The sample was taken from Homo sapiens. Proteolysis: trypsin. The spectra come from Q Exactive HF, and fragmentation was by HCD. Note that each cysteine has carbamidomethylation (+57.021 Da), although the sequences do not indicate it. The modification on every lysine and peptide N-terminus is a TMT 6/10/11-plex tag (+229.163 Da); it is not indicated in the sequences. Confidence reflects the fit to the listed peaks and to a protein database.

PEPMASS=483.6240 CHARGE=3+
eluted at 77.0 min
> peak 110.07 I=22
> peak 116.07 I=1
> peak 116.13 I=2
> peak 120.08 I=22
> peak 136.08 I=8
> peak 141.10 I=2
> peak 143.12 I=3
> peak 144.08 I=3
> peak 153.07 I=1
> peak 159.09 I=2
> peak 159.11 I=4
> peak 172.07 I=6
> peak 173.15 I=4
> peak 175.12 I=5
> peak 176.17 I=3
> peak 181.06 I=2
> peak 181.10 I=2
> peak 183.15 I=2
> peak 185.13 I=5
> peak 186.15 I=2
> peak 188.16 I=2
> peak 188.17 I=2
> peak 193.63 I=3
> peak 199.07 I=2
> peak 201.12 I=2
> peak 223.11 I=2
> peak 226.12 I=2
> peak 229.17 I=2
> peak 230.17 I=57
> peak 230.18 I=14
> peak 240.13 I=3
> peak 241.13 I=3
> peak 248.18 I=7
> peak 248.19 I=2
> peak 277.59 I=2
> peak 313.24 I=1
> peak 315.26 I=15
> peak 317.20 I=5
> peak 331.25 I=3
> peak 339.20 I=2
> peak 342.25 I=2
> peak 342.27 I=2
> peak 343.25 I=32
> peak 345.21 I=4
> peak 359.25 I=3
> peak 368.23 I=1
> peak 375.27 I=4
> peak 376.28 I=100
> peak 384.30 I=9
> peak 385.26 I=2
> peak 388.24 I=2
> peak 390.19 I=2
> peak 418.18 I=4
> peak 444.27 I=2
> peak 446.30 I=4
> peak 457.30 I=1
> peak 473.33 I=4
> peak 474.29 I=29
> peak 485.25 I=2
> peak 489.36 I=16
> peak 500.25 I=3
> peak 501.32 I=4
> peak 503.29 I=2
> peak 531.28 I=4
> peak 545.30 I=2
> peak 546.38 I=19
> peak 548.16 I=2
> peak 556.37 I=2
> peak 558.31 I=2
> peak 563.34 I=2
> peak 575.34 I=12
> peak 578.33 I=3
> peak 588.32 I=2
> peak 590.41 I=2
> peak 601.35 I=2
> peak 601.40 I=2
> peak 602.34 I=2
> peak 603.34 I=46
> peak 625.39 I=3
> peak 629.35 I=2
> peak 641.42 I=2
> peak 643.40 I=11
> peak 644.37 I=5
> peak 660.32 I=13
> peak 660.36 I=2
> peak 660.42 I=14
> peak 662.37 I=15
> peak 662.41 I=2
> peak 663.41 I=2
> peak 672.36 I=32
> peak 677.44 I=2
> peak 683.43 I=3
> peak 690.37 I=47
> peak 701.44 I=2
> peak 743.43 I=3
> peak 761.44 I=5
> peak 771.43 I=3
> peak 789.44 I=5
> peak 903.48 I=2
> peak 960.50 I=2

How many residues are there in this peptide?
A total of 9 residues.

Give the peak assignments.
{"376.28": "y1", "489.36": "y2", "546.38": "y3", "660.42": "y4", "343.25": "b1", "474.29": "b2", "603.34": "b3", "690.37": "b4", "789.44": "b5", "903.48": "b6", "960.50": "b7", "359.25": "y1-NH3", "643.40": "y4-NH3", "545.30": "y8-NH3++", "672.36": "b4-H2O", "771.43": "b5-H2O", "315.26": "a1", "446.30": "a2", "575.34": "a3", "662.37": "a4", "761.44": "a5", "144.08": "int. NG-CO", "172.07": "int. NG", "230.17": "cleaved tag"}

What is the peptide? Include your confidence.
IMESVNGLK (very high)

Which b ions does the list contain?
b1, b2, b3, b4, b5, b6 and b7.

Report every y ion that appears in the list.
y1, y2, y3 and y4.

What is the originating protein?
Superkiller complex protein 2 (SKIC2, Q15477), residues 829 to 837.